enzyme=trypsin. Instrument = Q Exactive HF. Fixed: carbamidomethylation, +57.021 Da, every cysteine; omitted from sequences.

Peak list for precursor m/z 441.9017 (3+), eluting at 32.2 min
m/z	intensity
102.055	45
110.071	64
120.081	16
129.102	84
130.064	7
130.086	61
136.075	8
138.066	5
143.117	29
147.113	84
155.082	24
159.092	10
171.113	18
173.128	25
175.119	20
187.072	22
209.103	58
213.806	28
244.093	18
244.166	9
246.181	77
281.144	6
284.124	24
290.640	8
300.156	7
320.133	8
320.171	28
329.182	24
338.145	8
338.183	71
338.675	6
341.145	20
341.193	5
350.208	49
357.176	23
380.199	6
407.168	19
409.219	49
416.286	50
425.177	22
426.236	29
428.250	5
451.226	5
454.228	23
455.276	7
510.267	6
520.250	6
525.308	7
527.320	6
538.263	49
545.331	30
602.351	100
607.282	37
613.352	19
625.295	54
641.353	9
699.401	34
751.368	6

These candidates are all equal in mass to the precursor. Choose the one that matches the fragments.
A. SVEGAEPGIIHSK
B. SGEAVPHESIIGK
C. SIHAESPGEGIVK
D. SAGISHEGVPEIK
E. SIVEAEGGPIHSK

The answer is C. In terms of matched b and y ions, the counts are 1 for A, 1 for B, 11 for C, 2 for D and 1 for E.

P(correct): 0.99
Fragment assignments:
- immonium E, 102.055
- immonium H, 110.071
- y1-H2O, 129.102
- y1-NH3, 130.086
- int(GI-CO), 143.117
- y1, 147.113
- int(PG), 155.082
- int(GI), 171.113
- a2, 173.128
- int(GE), 187.072
- int(HA), 209.103
- int(GEG), 244.093
- y2, 246.181
- int(PGE), 284.124
- int(EGI), 300.156
- int(HAE-H2O), 320.133
- b3-H2O, 320.171
- int(HAE), 338.145
- b3, 338.183
- int(PGEG), 341.145
- y7^2+, 350.208
- int(GEGI), 357.176
- b4, 409.219
- y4, 416.286
- int(HAES), 425.177
- int(PGEGI), 454.228
- a5, 510.267
- b5-H2O, 520.250
- y5-H2O, 527.320
- b5, 538.263
- y5, 545.331
- y6, 602.351
- b6-H2O, 607.282
- b6, 625.295
- y7, 699.401